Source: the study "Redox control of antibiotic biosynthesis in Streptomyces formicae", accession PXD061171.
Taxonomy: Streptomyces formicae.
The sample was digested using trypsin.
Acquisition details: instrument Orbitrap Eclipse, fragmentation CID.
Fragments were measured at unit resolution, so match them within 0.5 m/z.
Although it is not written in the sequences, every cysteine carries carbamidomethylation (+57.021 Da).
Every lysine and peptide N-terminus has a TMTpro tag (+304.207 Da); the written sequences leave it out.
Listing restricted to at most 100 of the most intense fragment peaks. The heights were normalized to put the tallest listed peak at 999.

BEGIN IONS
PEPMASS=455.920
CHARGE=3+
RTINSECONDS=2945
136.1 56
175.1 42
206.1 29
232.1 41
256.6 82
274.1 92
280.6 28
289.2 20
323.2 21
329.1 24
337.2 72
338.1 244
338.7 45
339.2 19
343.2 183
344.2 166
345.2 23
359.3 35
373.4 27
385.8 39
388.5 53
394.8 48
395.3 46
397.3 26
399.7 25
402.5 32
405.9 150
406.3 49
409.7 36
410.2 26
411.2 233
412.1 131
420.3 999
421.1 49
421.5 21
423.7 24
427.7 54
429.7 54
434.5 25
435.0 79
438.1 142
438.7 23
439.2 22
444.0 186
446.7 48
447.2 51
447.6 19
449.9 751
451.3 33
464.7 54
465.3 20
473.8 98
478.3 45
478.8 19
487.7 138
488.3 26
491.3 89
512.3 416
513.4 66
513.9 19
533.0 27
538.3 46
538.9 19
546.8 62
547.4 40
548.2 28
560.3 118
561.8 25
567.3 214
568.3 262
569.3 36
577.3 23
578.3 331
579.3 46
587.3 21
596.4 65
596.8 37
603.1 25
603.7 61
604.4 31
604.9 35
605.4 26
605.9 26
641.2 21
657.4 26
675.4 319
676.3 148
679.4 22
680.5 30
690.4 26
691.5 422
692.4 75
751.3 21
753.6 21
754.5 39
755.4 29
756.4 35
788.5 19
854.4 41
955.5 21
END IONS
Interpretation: DASLYTHVR, confident
Formula: C54[13C]7H97N15[15N]2O18 | Share of listed intensity explained: 57% | Order not shown by the fragments: none
Identified fragments: 136.1 [Y immonium], 175.1 [y1], 256.6 [y4++], 274.1 [y2], 338.1 [y5++], 411.2 [y3], 420.3 [b1], 438.1 [y7++], 449.9 [p-H2O+++], 473.8 [y8++], 491.3 [b2], 512.3 [y4], 513.4 [y4 iso1], 546.8 [b7++], 560.3 [b3-H2O], 578.3 [b3], 579.3 [b3 iso1], 675.4 [y5], 676.3 [y5 iso1], 691.5 [b4], 692.4 [b4 iso1], 788.5 [y6], 854.4 [b5], 955.5 [b6]